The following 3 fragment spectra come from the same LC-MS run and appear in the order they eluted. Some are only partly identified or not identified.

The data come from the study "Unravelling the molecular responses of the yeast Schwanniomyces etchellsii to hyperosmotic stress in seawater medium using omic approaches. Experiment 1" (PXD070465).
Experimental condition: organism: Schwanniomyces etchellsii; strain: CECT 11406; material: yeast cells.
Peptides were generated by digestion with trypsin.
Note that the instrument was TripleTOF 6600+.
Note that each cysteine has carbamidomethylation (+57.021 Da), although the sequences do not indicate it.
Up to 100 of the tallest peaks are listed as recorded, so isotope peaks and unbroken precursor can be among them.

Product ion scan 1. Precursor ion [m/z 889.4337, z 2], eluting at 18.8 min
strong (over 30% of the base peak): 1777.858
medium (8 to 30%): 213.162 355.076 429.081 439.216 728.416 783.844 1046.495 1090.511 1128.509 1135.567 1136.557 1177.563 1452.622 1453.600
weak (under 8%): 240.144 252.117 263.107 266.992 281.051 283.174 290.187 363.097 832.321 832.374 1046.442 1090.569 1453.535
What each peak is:
439.216 → y3 +YEK
1090.511 → y9
1177.563 → y10 +S
1452.622 → y12 +DC
213.162 → b2 +VI
1135.567 → b10
1777.858 → precursor
363.097 → int. DCS
Suggested sequence: VILDCSPHNVGFYEK (good)
Formula: C80H120N20O24S
Precursor mass error: +1.3 ppm
Cleavages seen: 6 of 14
Observed mass: 1776.853 Da

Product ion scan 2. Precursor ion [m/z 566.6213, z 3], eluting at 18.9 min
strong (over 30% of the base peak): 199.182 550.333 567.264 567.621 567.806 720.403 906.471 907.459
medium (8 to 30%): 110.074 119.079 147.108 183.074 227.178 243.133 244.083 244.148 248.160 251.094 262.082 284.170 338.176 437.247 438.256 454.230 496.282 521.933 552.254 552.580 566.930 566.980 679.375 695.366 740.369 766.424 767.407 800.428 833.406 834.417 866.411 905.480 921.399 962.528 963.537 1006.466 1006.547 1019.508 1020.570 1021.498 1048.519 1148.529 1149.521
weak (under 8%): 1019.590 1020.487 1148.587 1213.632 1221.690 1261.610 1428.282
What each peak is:
338.176 → y2 +YR
437.247 → y3 +V
550.333 → y4 +L
679.375 → y5 +E
833.406 → b8
1148.529 → b11 +ADE
1261.610 → b12 +L
110.074 → Imm-H
834.417 → b8 M+1
Suggested sequence: VAEHLAPDADELVYR (good)
Formula: C75H116N20O25
Precursor mass error: +0.0 ppm
Cleavages seen: 5 of 14
Observed mass: 1696.842 Da

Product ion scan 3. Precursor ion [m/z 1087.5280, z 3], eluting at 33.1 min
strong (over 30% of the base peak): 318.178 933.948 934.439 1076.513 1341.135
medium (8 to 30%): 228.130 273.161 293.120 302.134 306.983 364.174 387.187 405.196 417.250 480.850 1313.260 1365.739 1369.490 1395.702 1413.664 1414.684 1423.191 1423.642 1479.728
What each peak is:
933.948 → y16²⁺
1076.513 → y19²⁺ +EGV
1341.135 → y24²⁺
318.178 → b3 +GFI
417.250 → b4 +V
1413.664 → y25-H2O²⁺
302.134 → int. TAE
Suggested sequence: GFIVYTAEDLEGVPQDNLDQFEKVEGGYK (tentative)
Observed mass: 3259.562 Da